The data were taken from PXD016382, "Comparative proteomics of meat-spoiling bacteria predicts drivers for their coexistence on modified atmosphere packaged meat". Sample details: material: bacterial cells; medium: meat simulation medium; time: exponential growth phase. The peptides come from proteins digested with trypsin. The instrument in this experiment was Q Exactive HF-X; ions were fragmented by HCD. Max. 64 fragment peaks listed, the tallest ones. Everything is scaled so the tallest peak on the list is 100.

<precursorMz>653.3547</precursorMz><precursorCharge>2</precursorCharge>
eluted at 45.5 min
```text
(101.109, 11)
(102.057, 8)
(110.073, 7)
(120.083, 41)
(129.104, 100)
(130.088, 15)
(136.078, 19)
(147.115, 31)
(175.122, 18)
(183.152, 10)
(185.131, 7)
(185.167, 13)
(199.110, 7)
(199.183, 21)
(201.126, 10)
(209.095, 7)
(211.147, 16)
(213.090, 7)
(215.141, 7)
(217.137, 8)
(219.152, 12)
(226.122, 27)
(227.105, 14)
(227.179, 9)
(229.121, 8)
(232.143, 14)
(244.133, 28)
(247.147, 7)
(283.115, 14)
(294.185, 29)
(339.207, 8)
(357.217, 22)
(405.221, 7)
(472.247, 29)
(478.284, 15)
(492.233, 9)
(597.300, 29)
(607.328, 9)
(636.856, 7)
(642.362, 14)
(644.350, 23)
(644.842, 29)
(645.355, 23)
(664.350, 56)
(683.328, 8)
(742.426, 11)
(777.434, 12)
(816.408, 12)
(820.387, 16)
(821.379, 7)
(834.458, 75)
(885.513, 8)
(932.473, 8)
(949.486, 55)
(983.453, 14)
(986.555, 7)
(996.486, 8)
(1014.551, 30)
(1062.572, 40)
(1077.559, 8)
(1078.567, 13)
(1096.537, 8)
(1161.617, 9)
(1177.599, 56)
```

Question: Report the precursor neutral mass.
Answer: 1304.695 Da = 2 × (m/z − 1.00728).

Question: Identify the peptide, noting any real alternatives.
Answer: KDIDGLGEFVGR (prob. 0.99)

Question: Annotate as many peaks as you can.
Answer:
  175.12 y1
  232.14 y2
  478.28 y4
  607.33 y5
  664.35 y6
  777.43 y7
  834.46 y8
  949.49 y9
  1062.57 y10
  1177.60 y11
  244.13 b2
  357.22 b3
  472.25 b4
  226.12 b2-H2O
  227.11 b2-NH3
  339.21 b3-H2O
  101.11 a1
  644.35 precursor-H2O++
  644.84 precursor-NH3++
  201.13 DI-CO internal
  219.15 FV-CO internal
  229.12 DI internal
  247.15 FV internal
  102.06 Imm-E
  120.08 Imm-F